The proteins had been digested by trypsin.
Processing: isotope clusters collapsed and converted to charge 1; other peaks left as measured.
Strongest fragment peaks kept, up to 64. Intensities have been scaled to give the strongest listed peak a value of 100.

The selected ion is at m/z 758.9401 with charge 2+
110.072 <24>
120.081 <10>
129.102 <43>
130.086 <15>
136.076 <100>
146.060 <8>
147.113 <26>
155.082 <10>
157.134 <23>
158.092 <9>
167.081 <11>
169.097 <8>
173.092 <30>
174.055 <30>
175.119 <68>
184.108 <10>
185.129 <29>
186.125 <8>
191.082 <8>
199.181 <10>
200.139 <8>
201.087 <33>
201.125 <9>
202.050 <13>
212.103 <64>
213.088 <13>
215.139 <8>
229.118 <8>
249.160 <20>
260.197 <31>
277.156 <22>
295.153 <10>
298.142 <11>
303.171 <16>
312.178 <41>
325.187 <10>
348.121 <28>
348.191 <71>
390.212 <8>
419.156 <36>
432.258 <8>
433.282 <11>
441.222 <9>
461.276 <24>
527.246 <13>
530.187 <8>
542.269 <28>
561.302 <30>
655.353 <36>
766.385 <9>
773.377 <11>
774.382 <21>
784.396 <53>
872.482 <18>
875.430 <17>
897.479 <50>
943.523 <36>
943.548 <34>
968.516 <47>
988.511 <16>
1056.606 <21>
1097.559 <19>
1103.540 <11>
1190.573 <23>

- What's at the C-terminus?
  Residue: lysine (K).

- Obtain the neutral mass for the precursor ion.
  Using (m/z − 1.00728) × 2, the mass is 1515.866 Da.

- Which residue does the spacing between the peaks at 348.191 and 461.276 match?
  Gap of 113.085 observed, consistent with residue mass 113.084 for leucine or isoleucine (L/I).

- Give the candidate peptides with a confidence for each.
  ALYLIATNGKPDIK
How sure: 99%

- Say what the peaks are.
  - imm(Y), 136.076
- b3, 348.191
- y1-H2O, 129.102
- y9, 943.523
- y2, 260.197
- b2, 185.129
- y1, 147.113
- b4, 461.276
- a2, 157.134
- y10, 1056.606
- y8, 872.482
- y1-NH3, 130.086
- a4, 433.282

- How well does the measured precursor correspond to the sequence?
  Error in ppm: -0.3 (calculated m/z 758.9403).